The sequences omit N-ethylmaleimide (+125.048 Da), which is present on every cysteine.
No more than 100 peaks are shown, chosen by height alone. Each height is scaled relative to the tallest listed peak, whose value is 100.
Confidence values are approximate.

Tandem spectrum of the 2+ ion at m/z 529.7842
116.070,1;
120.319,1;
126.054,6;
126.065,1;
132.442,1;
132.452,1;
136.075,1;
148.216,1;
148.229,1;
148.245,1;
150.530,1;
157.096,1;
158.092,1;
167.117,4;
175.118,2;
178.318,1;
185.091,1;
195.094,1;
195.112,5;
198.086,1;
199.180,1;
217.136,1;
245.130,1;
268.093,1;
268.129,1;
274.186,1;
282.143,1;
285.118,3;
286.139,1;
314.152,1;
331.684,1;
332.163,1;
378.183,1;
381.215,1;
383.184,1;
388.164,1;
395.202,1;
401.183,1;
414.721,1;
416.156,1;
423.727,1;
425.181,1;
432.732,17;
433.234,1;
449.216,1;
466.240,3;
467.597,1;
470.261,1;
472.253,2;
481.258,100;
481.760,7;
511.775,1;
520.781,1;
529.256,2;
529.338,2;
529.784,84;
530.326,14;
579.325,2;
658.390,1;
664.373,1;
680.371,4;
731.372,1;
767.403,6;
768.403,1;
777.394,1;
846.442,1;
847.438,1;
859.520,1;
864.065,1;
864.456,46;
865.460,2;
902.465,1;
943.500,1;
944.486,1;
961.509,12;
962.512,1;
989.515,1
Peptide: PPPSTLAGYR
How sure: very strong, 99%
Modifications: none
Matched intensity: 88%
Cleavages seen: 8 of 9
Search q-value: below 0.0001
Measured neutral mass: 1057.554 Da
Termini: one end was not made by the enzyme
Stretches of unproven order: G8-Y9
Annotation: 175.118 is y1; 395.202 is y3; 466.240 is y4; 579.325 is y5; 680.371 is y6; 767.403 is y7; 864.456 is y8; 432.732 is y8(2+); 961.509 is y9; 481.258 is y9(2+); 195.112 is b2; 158.092 is y1-NH3; 449.216 is y4-NH3; 331.684 is y6-H2O(2+); 846.442 is y8-H2O; 423.727 is y8-H2O(2+); 943.500 is y9-H2O; 944.486 is y9-NH3; 472.253 is y9-H2O(2+); 167.117 is a2; 520.781 is p-H2O(2+); 529.784 is p(2+); 157.096 is internal PS-CO; 185.091 is internal PS; 268.129 is internal PST-H2O; 282.143 is internal PPS; 286.139 is internal PST; 470.261 is internal PSTLA; 136.075 is imm Y; 433.234 is y8(2+) M+1; 481.760 is y9(2+) M+1; 768.403 is y7 M+1; 847.438 is y8-H2O M+1; 865.460 is y8 M+1; 962.512 is y9 M+1

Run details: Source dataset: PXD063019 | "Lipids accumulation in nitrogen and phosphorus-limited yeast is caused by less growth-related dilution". The study covers Yarrowia lipolytica and Rhodotorula toruloides. Sample details: strain: IFO0880; material: cells; method: label-free data-dependent acquisition, Orbitrap Fusion Lumos. Protease used: trypsin. The peptide ions were fragmented by HCD.